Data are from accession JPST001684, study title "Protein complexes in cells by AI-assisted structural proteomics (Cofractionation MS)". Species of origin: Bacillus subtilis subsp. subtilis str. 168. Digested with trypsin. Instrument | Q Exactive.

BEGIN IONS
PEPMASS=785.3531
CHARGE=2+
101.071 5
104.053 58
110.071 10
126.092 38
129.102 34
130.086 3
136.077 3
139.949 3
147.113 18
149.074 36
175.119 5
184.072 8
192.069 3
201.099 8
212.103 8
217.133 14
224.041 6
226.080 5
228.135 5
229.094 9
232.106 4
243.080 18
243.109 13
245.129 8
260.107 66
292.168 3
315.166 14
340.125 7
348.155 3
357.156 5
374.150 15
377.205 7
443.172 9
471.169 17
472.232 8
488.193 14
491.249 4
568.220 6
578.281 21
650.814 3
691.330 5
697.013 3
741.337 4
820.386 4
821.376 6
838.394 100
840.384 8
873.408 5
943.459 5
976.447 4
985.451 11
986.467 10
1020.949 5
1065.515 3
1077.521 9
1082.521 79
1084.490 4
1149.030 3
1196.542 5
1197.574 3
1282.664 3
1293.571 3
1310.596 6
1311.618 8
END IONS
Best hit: MQNNPFPYSNTEK (99%)
Mods: none; Formula: C68H100N18O23S; Theoretical neutral mass: 1568.6929 Da; Error: -0.8 ppm; Share of listed intensity explained: 70%; Protein match: Uncharacterized protein YtqA (ytqA, O35008); Position in protein: 2-14; Precursor neutral mass: 1568.692 Da
Ions assigned:
838.394  y7+
1082.521  y9+
260.107  b2+
104.053  immonium M
129.102  y1-H2O+
578.281  y5+
243.080  b2-NH3+
147.113  y1+
471.169  b4-NH3+
374.150  b3+
488.193  b4+
217.133  internal PF-CO
243.109  internal QN
985.451  y8+
229.094  internal NN
245.129  internal PF
201.099  internal NN-CO
212.103  internal NP
377.205  y3+
568.220  b5-NH3+
1310.596  y11+
821.376  y7-NH3+
1196.542  y10+
101.071  immonium Q
741.337  y6+
491.249  y4+
820.386  y7-H2O+
1293.571  y11-NH3+
136.077  immonium Y
348.155  internal PYS
130.086  y1-NH3+